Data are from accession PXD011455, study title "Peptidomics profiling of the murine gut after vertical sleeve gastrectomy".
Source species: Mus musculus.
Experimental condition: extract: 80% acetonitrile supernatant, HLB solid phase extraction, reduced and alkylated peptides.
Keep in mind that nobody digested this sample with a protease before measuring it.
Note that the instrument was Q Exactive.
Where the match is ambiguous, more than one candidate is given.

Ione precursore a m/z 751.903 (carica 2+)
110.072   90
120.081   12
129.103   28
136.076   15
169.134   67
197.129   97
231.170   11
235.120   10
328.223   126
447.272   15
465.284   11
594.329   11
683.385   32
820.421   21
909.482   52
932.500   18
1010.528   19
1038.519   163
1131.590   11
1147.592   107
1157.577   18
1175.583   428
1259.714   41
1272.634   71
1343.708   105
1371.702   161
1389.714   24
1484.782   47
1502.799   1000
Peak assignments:
* 231.170 = y2+
* 328.223 = y3+
* 465.284 = y4+
* 594.329 = y5+
* 820.421 = y7+
* 1259.714 = y11+
* 683.385 = b6+
* 909.482 = b8+
* 1038.519 = b9+
* 1175.583 = b10+
* 1272.634 = b11+
* 1371.702 = b12+
* 447.272 = y4-H2O+
* 1157.577 = b10-H2O+
* 1010.528 = a9+
* 1147.592 = a10+
* 1343.708 = a12+
* 1502.799 = p+
* 169.134 = int PV-CO
* 197.129 = int PV
* 235.120 = int HP
* 110.072 = Imm-H
Call: NELRVAPEEHPVL (almost certain, 99%)
Modified residues: none; Theoretical neutral mass: 1501.7889 Da; Bond coverage: 7 of 12; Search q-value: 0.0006; Neutral mass: 1501.791 Da